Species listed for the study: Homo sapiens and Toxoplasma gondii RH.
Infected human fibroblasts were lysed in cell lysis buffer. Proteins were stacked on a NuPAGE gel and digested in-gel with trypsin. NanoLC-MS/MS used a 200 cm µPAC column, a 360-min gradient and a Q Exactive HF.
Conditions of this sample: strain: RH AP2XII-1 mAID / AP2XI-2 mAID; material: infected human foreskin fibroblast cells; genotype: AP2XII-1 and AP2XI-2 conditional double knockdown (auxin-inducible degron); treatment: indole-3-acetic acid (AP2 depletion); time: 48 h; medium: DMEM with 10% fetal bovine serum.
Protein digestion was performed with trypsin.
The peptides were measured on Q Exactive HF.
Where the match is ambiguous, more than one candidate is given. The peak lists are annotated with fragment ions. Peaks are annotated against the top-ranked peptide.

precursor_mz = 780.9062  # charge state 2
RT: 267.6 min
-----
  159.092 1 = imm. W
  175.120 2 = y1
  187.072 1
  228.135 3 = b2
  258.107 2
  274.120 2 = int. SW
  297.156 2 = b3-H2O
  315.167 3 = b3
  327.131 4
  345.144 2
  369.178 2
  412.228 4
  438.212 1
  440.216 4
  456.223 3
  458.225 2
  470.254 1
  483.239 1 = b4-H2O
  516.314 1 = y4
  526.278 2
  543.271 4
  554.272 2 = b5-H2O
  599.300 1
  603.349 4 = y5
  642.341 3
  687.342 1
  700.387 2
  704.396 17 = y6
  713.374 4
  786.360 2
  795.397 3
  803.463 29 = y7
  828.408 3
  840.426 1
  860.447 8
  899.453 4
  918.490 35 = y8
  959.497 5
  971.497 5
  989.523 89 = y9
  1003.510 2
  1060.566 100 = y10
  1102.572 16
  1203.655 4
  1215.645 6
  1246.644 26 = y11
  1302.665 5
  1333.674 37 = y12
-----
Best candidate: LNSWAADVTSLLDR [99%]
Modifications: none | Error: +2.2 ppm | Share of listed intensity explained: 77% | Backbone bonds with an ion: 10 of 13 | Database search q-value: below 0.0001 | Order taken from the database: L1-N2, L11-D13
Probably mixed in: DAASLIEFAVMHAGK, charge 2, m/z 780.40; its peaks: b2 187.072, b3 258.107, b4 345.144, y4 412.228, b5 458.225, y5 543.271, y6 642.341, y7 713.374, y8 860.447, y10 1102.572